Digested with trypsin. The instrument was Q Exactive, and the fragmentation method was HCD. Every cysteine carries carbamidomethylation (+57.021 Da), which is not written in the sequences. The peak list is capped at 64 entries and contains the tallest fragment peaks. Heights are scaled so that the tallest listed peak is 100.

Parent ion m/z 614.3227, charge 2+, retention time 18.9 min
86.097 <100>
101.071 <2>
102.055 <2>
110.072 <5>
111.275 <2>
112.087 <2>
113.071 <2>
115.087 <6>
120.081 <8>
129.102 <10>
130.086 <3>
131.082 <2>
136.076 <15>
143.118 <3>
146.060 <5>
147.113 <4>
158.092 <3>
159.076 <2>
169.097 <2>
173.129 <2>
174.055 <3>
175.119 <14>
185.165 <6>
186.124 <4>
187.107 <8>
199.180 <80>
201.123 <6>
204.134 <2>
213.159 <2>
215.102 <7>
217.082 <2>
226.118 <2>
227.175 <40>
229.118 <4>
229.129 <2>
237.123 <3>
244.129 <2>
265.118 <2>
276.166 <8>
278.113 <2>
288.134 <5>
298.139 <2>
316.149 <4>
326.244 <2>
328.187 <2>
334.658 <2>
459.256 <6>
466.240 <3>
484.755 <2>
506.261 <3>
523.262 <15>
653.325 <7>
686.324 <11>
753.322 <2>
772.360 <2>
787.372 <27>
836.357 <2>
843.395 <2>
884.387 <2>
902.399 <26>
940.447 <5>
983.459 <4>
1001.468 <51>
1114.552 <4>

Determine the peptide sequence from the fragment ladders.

The 2+ precursor ion, m/z 614.3227, has neutral mass 1226.631 Da.

y ions read from the C-terminal end; the starting point is water plus a proton (19.018):
y1 175.119: +156.101 = R
y ion 466.240: +291.121 = a gap that could be Q + Y
y ion 523.262: +57.022 = G
y ion 686.324: +163.062 = Y
y ion 787.372: +101.048 = T
y ion 902.399: +115.027 = D
y ion 1001.468: +99.069 = V
y ion 1114.552: +113.084 = L/I
The gap from the last y ion to the whole peptide (MH+) is 113.09, which corresponds to L/I

b series, reading in from the N-terminus, initial value a proton (1.007):
b2 227.175: +226.168 = perhaps L/I + L/I
b3 326.244: +99.069 = V

Together the steps give LLVDTYG[291.121 Da]R, with each open stretch written as its mass. I and L are not distinguished.

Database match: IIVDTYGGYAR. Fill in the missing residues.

- GYA: calculated 291.122, observed 291.121
Its calculated mass is 1226.630 Da, and the precursor gives 1226.631.

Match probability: 99%
Annotation: {"y1": 175.119, "y4": 466.240, "y5": 523.262, "y6": 686.324, "y7": 787.372, "y8": 902.399, "y9": 1001.468, "y10": 1114.552, "b2": 227.175, "b3": 326.244, "y1-NH3": 158.092, "y2-NH3": 229.129, "y8-H2O": 884.387, "y9-H2O": 983.459, "a2": 199.180, "int(IV-CO)": 185.165, "int(VD-CO)": 187.107, "int(IV)": 213.159, "int(VD)": 215.102, "int(DT)": 217.082, "int(TY-CO)": 237.123, "int(TY)": 265.118, "int(YGG)": 278.113, "int(VDT-H2O)": 298.139, "int(VDT)": 316.149, "int(IVD)": 328.187, "L/I immonium": 86.097, "R-NH3 immonium": 112.087, "Y immonium": 136.076}